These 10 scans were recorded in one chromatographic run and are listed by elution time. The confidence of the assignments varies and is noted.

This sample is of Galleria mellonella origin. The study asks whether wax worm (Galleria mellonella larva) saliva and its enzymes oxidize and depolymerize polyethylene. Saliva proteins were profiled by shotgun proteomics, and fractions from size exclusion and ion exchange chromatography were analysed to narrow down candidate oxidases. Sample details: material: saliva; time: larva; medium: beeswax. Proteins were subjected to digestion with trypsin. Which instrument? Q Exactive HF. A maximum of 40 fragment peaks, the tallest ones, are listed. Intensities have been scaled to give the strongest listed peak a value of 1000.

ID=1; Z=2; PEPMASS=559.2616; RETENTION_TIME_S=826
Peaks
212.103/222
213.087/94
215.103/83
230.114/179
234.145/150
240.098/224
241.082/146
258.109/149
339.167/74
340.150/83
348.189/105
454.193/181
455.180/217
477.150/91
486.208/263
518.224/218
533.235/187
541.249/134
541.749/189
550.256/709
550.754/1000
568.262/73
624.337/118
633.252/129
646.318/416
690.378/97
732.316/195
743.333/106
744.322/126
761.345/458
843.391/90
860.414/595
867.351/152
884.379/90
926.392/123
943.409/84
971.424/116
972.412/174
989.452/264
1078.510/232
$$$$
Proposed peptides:
#1 QEVDLYNSK with a sodium ion in place of a proton (+21.982 Da); the site is not settled - highly likely
What each peak is:
- a2, 230.114
- y2, 234.145
- b2-H2O, 240.098
- b2-NH3, 241.082
- b2, 258.109
- b3-H2O, 339.167
- b3-NH3, 340.150
- y3, 348.189
- p-H2O++, 550.256
- y5, 624.337
- y6-H2O, 743.333
- y6-NH3, 744.322
- y6, 761.345
- y7-NH3, 843.391
- y7, 860.414
- b7-NH3, 867.351
- b7, 884.379
- y8, 989.452

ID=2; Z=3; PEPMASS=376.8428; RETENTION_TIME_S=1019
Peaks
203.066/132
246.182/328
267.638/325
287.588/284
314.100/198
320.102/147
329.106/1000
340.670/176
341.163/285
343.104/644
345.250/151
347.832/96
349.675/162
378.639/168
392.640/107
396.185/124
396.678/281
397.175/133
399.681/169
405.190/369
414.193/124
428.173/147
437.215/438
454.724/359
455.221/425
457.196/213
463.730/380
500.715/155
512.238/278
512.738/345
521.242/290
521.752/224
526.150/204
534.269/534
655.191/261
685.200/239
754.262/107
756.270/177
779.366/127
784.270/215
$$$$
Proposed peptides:
#1 SDVESEVVVK with a calcium ion in place of two protons (+37.947 Da) (unlocalised) - highly likely
What each peak is:
- b2, 203.066
- y2, 246.182
- y3, 345.250
- y9+++, 347.832
- y7-H2O++, 405.190
- y7++, 414.193
- y8-H2O++, 454.724
- y8-NH3++, 455.221
- y8++, 463.730
- y9-H2O++, 512.238
- y9-H2O++ 13C, 512.738
- y9++, 521.242
- b6, 685.200
- a7, 756.270
- b7, 784.270

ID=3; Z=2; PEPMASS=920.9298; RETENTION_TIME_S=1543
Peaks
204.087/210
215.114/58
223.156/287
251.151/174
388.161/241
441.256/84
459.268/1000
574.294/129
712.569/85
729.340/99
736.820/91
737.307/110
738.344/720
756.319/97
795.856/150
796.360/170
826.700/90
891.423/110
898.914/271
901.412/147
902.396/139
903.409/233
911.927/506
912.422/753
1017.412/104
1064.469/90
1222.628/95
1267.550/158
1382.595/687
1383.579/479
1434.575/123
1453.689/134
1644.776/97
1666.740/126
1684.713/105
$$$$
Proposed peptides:
#1 HIDTASIYNTEDQVGR plus a sodium ion in place of a proton (+21.982 Da), site not determined - about even
What each peak is:
- y2-NH3, 215.114
- a2, 223.156
- b2, 251.151
- b3, 388.161
- y4-H2O, 441.256
- y4, 459.268
- y5, 574.294
- y14++, 795.856
- b14-H2O++, 796.360
- y8-NH3, 901.412
- p-H2O++, 911.927
- p-NH3++, 912.422
- y9-NH3, 1064.469
- b11, 1267.550
- b12, 1382.595
- y13, 1453.689
- b15, 1666.740

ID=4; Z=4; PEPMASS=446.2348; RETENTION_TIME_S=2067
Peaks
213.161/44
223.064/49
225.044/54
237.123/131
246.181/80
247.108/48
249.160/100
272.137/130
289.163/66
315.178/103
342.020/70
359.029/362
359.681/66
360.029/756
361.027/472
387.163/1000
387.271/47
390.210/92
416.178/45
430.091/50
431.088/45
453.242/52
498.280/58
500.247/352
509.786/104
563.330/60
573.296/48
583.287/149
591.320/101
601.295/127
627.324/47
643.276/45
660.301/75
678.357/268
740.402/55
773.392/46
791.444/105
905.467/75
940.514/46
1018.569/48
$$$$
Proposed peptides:
#1 RDDLTYLDK[Carbamidomethyl]DMLVK - less likely
#2 RDDLTYLDKDM[Carbamidomethyl]LVK - less likely
#3 RDDLTYLDKD[Carbamidomethyl]MLVK - less likely
#4 RDDLTYLD[Carbamidomethyl]KDMLVK - less likely
Too few site-determining ions to place the modification firmly.
What each peak is (first sequence):
- y2, 246.181
- b2, 272.137
- b3, 387.163
- DK[Carbamidomethyl]D internal, 416.178
- y7++, 453.242
- b4, 500.247
- y8++, 509.786
- b5-H2O, 583.287
- y9++, 591.320
- b5, 601.295
- y7, 905.467
- y8, 1018.569

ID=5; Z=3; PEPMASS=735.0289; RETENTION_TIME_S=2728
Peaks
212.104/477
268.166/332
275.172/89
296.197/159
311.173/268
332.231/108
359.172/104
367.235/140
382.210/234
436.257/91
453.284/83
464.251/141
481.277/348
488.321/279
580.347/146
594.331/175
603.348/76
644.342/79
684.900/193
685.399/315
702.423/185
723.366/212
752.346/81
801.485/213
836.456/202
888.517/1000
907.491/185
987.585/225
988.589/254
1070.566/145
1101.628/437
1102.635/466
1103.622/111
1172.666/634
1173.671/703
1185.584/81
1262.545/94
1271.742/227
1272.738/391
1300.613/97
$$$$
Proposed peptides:
#1 SAPNVIGYTN[Deamidated]DYALEFDGKK - more likely than not
#2 SAPNVIGYTNDYALEFDGKK isolated at M+1 - less likely
#3 SAPN[Deamidated]VIGYTNDYALEFDGKK - less likely
What each peak is (first sequence):
- y3, 332.231
- y5, 594.331
- y6, 723.366
- y7, 836.456
- y8, 907.491
- y9, 1070.566
- y10, 1185.584
- y11, 1300.613

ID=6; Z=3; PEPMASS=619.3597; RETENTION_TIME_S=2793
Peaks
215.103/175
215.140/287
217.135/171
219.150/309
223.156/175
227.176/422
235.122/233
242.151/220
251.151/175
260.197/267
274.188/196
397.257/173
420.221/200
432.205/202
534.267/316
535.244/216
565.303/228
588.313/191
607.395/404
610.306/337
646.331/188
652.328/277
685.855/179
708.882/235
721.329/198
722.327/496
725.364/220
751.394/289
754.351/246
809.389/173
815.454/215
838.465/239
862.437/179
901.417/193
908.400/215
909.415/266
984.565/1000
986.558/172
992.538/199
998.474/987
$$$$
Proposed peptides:
#1 LLTLFFHPHE[Methyl]PIHIK - about even
What each peak is:
- b2, 227.176
- y2, 260.197
- y3, 397.257
- FFH internal, 432.205
- PHE[Methyl]PI internal, 588.313
- y5, 607.395
- y13++, 815.454
- y8, 984.565

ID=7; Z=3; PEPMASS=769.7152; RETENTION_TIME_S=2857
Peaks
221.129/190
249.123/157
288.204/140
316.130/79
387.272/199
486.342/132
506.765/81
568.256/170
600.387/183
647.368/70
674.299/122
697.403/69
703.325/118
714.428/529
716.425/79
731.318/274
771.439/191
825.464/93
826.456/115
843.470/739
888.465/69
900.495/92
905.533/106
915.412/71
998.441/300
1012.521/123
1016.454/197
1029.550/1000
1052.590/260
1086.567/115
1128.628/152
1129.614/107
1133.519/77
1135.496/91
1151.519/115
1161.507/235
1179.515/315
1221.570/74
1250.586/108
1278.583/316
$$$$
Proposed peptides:
#1 MLEH[Carbamidomethyl]YPSTYVWENNVVIR - less likely
#2 [Carbamidomethyl]-MLEHYPSTYVWENNVVIR - less likely
#3 MLE[Carbamidomethyl]HYPSTYVWENNVVIR - less likely
#4 M[Carbamidomethyl]LEHYPSTYVWENNVVIR - less likely
Too few site-determining ions to place the modification firmly.
What each peak is (first sequence):
- y2, 288.204
- WE internal, 316.130
- y3, 387.272
- y4, 486.342
- y8-NH3++, 506.765
- b4, 568.256
- y5, 600.387
- y6-NH3, 697.403
- a5, 703.325
- y6, 714.428
- b5, 731.318
- y7-H2O, 825.464
- y7, 843.470
- b7, 915.412
- b8-H2O, 998.441
- y8-NH3, 1012.521
- b8, 1016.454
- y8, 1029.550
- y9, 1128.628
- a9, 1151.519
- b9-H2O, 1161.507
- b9, 1179.515
- a10, 1250.586
- b10, 1278.583

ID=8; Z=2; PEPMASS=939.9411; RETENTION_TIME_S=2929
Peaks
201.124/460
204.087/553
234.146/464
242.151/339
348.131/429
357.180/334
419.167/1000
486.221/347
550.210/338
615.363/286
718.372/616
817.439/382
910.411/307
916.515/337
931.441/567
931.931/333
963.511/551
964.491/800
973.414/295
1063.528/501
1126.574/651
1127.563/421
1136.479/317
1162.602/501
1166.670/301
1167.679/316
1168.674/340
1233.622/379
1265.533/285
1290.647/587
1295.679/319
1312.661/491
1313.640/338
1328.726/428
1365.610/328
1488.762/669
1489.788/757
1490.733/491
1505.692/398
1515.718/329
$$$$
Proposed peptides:
#1 RGEAMWYGYQQLQAR plus a sodium ion in place of a proton (+21.982 Da), site not determined - about even
What each peak is:
- b3-NH3, 348.131
- b4-NH3, 419.167
- b5-NH3, 550.210
- y5, 615.363
- p-NH3++, 931.441
- y8, 963.511
- b8, 973.414
- y9, 1126.574
- b9, 1136.479
- y10, 1312.661
- b12, 1505.692

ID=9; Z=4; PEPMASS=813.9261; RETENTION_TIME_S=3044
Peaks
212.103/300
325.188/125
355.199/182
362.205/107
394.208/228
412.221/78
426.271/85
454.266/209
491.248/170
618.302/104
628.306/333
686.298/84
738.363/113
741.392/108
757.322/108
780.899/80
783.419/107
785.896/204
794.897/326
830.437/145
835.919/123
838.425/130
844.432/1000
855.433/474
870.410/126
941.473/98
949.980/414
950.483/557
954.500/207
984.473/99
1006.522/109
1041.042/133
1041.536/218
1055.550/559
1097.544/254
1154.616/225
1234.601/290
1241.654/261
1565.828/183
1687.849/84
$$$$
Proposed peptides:
#1 N[Deamidated]GVYNHAINLHPGSLVPNLSVTVNIHESQK - highly likely
#2 NGVYN[Deamidated]HAINLHPGSLVPNLSVTVNIHESQK - less likely
Too few site-determining ions to place the modification firmly.
What each peak is (first sequence):
- PN internal, 212.103
- PNL internal, 325.188
- PGSL internal, 355.199
- y3, 362.205
- PNLS internal, 412.221
- PGSLV internal, 454.266
- y4, 491.248
- y5, 628.306
- b6, 686.298
- b14++, 738.363
- y6, 741.392
- b7, 757.322
- y14++, 783.419
- b15-H2O++, 785.896
- b15++, 794.897
- b16-NH3++, 835.919
- b16++, 844.432
- y7, 855.433
- b8, 870.410
- b18-NH3++, 941.473
- b18++, 949.980
- b18++ 13C, 950.483
- y8, 954.500
- b19++, 1006.522
- b20-H2O++, 1041.042
- b20-NH3++, 1041.536
- y9, 1055.550
- b10, 1097.544
- y10, 1154.616
- b11, 1234.601
- y11, 1241.654
- y14, 1565.828
- b16, 1687.849

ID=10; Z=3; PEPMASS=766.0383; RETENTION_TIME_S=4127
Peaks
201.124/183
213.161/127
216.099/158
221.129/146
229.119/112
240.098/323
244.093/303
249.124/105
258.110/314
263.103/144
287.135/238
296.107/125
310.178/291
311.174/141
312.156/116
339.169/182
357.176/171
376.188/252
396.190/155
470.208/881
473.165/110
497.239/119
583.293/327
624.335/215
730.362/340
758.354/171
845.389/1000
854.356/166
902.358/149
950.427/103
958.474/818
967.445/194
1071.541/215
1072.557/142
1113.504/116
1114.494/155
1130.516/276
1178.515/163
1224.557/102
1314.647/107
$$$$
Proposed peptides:
#1 EQVGPIN[Deamidated]NGADQLIDFIC[Carbamidomethyl]YK isolated at M+1 - more likely than not
#2 EQVGPIN[Deamidated]N[Deamidated]GADQLIDFIC[Carbamidomethyl]YK - less likely
What each peak is (first sequence):
- IN[Deamidated]-CO internal, 201.124
- DQ-CO internal, 216.099
- IN[Deamidated] internal, 229.119
- b2-H2O, 240.098
- DQ internal, 244.093
- b2, 258.110
- DF internal, 263.103
- y2, 310.178
- b3-H2O, 339.169
- b3, 357.176
- IDF internal, 376.188
- b4-H2O, 396.190
- y3, 470.208
- PIN[Deamidated]NG internal, 497.239
- y4, 583.293
- b6, 624.335
- y5, 730.362
- y6, 845.389
- y7, 958.474
- b12, 1224.557
- y10, 1314.647